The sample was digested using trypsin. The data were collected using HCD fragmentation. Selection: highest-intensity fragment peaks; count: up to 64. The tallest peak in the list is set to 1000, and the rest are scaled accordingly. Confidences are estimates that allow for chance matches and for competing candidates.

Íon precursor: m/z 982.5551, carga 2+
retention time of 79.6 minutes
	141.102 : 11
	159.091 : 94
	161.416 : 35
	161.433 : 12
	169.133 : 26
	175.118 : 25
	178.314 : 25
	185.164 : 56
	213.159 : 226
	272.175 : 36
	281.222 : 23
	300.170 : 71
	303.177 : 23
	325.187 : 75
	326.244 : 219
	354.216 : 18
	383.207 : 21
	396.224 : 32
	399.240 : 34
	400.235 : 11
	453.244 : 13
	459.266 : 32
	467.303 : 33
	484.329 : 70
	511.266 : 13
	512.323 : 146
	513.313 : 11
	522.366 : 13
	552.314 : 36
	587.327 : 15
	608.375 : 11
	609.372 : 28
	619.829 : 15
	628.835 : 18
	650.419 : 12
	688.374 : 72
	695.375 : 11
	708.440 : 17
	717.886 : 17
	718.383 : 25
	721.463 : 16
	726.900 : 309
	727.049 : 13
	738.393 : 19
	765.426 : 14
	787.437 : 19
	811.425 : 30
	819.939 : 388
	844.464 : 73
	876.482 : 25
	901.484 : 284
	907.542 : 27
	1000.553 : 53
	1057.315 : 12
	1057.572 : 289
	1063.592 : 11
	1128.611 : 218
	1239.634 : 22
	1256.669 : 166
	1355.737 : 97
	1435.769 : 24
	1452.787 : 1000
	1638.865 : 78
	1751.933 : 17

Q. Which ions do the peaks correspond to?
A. 175.12 y_1, 303.18 y_2, 459.27 y_4, 587.33 y_5, 688.37 y_6, 787.44 y_7, 844.46 y_8, 901.48 y_9, 1000.55 y_10, 1057.57 y_11, 1128.61 y_12, 1256.67 y_13, 628.84 y_13^2+, 1355.74 y_14, 1452.79 y_15, 726.90 y_15^2+, 1638.87 y_16, 819.94 y_16^2+, 876.48 y_17^2+, 213.16 b_2, 326.24 b_3, 512.32 b_4, 609.37 b_5, 708.44 b_6, 907.54 b_8, 1239.63 y_13-17, 619.83 y_13-18^2+, 1435.77 y_15-17, 718.38 y_15-17^2+, 811.43 y_16-17^2+, 185.16 a_2, 484.33 a_4, 272.18 int. IW-28, 300.17 int. IW, 325.19 int. PVQ, 383.21 int. WPV, 396.22 int. PVQA, 399.24 int. VIW, 453.24 int. PVQAG, 511.27 int. WPVQ, 552.31 int. PVQAGV, 159.09 immonium W

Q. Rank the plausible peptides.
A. LVIWPVQAGVGGVTQGVQR (very strong, 99%)

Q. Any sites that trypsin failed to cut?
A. Zero.

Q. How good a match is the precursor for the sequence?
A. A theoretical m/z of 982.5574 puts the error at -2.4 ppm.